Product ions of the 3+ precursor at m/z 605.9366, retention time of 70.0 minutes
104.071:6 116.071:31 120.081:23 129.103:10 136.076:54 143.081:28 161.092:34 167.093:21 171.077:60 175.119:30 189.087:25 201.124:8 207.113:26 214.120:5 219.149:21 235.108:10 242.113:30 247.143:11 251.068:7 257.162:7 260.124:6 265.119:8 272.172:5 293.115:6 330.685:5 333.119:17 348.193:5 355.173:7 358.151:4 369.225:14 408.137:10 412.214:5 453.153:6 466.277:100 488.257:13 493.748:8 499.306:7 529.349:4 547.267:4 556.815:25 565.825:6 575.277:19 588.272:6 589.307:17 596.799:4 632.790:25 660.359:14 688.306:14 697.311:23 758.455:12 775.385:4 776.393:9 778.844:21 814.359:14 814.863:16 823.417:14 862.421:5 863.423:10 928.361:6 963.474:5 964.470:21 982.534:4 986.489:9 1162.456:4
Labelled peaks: 175.119 (y1+) | 272.172 (y2+) | 369.225 (y3+) | 466.277 (y4+) | 660.359 (y5+) | 330.685 (y5++) | 823.417 (y6+) | 412.214 (y6++) | 986.489 (y7+) | 493.748 (y7++) | 575.277 (y8++) | 632.790 (y9++) | 697.311 (y10++) | 778.844 (y11++) | 814.359 (y12++) | 189.087 (b2+) | 260.124 (b3+) | 688.306 (y10-H2O++) | 171.077 (b2-H2O+) | 242.113 (b3-H2O+) | 161.092 (a2+) | 207.113 (internal AY-CO) | 235.108 (internal AY) | 265.119 (internal YE-CO) | 293.115 (internal YE) | 358.151 (internal YH(+57.02)) | 136.076 (imm Y) | 814.863 (y12++ iso1)
Interpretation: STAYEDYYYH(+57.02)PPPR, 90%
Modifications: carbamidomethylation on H10
Calculated mass: 1814.7900 Da
Error: -1.1 ppm
Intensity explained: 61%
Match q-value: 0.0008
Source protein: Heterogeneous nuclear ribonucleoprotein R (HNRNPR, O43390)
Species: Homo sapiens
Measured neutral mass: 1814.788 Da
Stretches of unproven order: S1-T2

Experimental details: The sample originates from Homo sapiens. The sample: material: induced regulatory CD4+ T cells; treatment: UV crosslinking; extract: oligo-dT RNA interactome capture eluate, RNase treated. Proteolysis was carried out with trypsin. The instrument in this experiment was Q Exactive HF; ions were fragmented by HCD.